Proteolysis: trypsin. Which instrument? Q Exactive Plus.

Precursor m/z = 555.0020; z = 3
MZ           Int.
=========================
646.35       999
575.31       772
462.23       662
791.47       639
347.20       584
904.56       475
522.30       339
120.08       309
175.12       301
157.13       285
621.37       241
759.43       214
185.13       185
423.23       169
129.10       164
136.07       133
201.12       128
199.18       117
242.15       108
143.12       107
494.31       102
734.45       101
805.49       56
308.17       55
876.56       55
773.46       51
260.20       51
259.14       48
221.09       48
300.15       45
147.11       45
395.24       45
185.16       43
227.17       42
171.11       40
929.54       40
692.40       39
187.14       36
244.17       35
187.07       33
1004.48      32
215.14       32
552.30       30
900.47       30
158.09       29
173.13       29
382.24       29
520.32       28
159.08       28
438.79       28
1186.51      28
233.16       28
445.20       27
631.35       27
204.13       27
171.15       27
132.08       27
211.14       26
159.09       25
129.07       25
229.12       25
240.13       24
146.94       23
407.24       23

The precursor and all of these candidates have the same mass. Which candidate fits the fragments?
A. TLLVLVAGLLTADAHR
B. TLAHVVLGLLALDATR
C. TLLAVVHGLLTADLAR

B, that is, TLAHVVLGLLALDATR. b and y ions matched: 2 for A, 14 for B and 8 for C.

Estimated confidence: 99%
Matched peaks: 143.12 [internal LG-CO], 157.13 [internal LA-CO], 158.09 [y1-NH3], 159.08 [internal DA-CO], 171.11 [internal LG], 175.12 [y1], 185.13 [internal LA], 187.07 [internal DA], 187.14 [a2], 199.18 [internal LL-CO], 201.12 [internal LD-CO], 215.14 [b2], 227.17 [internal LL], 229.12 [internal LD], 259.14 [y2-NH3], 300.15 [internal ALD], 308.17 [internal AHV], 347.20 [y3], 395.24 [a4], 407.24 [internal AHVV], 423.23 [b4], 445.20 [y4-NH3], 462.23 [y4], 494.31 [a5], 522.30 [b5], 575.31 [y5], 621.37 [b6], 646.35 [y6], 734.45 [b7], 759.43 [y7], 773.46 [b8-H2O], 791.47 [b8], 876.56 [a9], 904.56 [b9], 929.54 [y9]